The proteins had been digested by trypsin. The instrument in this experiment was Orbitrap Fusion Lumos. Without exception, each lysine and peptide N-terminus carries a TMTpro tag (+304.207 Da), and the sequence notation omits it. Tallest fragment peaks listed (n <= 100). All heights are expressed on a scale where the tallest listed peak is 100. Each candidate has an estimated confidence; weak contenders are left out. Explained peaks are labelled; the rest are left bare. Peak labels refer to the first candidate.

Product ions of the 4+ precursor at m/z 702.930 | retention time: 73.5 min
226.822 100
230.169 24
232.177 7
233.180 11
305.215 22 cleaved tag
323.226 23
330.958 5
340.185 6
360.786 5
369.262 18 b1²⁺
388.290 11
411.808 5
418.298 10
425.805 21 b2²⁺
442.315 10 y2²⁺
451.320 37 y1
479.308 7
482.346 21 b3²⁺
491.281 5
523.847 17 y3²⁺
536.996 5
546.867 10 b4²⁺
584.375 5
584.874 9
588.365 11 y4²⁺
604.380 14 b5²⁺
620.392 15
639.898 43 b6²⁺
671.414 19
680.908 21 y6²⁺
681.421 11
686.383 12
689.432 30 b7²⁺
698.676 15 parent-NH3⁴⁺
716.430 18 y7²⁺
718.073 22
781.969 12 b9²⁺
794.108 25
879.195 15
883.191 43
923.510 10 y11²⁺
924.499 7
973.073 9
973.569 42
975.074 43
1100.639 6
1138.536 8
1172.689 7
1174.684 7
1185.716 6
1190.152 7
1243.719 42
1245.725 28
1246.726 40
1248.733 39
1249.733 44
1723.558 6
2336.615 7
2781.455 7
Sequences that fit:
1. KLIES[Formyl]AVANAEYKK: 90%
Explained intensity: 30%
Observed mass: 2807.691 Da
Order not fixed by the main ion series: none